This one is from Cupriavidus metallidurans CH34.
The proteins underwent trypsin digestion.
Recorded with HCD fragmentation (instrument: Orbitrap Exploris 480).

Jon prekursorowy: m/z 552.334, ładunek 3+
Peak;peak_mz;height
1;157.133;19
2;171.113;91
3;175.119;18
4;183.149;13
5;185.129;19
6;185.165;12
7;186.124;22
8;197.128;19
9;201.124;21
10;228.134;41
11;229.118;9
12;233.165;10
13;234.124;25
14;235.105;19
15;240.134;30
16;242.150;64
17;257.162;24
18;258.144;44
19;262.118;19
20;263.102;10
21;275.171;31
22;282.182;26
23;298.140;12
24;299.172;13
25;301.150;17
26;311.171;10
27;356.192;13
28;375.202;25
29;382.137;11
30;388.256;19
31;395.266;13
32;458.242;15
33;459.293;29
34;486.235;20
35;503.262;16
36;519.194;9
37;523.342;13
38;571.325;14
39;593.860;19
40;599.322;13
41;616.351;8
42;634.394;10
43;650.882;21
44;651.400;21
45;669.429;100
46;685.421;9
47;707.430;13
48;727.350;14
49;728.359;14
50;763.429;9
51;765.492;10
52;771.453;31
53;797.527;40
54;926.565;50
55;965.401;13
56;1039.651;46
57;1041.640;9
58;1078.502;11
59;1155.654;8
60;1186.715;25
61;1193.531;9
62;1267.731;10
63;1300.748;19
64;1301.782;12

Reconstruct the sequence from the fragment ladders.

With a charge of 3+, the precursor at m/z 552.334 amounts to 1653.980 Da as a neutral molecule.

For the y series, read from the C-terminus and start from water plus a proton (19.018):
y2 275.171: +256.153 = a gap that could be K + Q
y3 388.256: +113.085 = L/I
y4 459.293: +71.037 = A
y6 669.429: +210.136 = a gap that could be L/I + P
y7 797.527: +128.098 = K
y8 926.565: +129.038 = E
y9 1039.651: +113.086 = L/I
y10 1186.715: +147.064 = F
y11 1300.748: +114.033 = N
From the final y ion to the whole peptide (MH+): 354.24 = residues not identified by this step

b ladder, starting at 1.007 for a proton, read from the N-terminus:
b2 171.113: +170.106 = a gap that could be A + V, or G + L/I
b3 242.150: +71.037 = A
b ion 616.351: +374.201 = residues not identified by this step
b ion 1267.731: +651.380 = residues not identified by this step
From the last b ion to the whole peptide (MH+, less water): 369.25 = residues not identified by this step

Given the precursor mass, the b ion at 242.150 and the y ion at 1300.748 break bonds that are 113.10 apart: L/I

These singly charged ions give only part of the sequence: (170.106 Da)ALNFLEK(210.136 Da)AL(256.153 Da). Each L may be isoleucine.

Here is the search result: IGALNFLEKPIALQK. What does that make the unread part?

The gap of 170.106 is IG, calculated 170.106.
The gap of 210.136 is PI, calculated 210.137.
The gap of 256.153 is QK, calculated 256.154.
The whole peptide comes to 1653.982 Da, against 1653.980 measured.

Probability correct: 99%
Assigned peaks:
669.429 y6
171.113 b2
242.150 b3
926.565 y8
1039.651 y9
258.144 y2-NH3
228.134 int(LN)
797.527 y7
275.171 y2
771.453 y14^2
459.293 y4
282.182 int(PIA)
234.124 int(NF-CO)
375.202 int(LNF)
1186.715 y10
257.162 y2-H2O
650.882 y11^2
388.256 y3
157.133 int(AL-CO)
185.129 int(AL)
1300.748 y11
593.860 y10^2
262.118 int(NF)
707.430 y12^2
299.172 int(ALN)
356.192 int(GALN)
599.322 b6-NH3
395.266 int(PIAL)
1267.731 b12
616.351 b6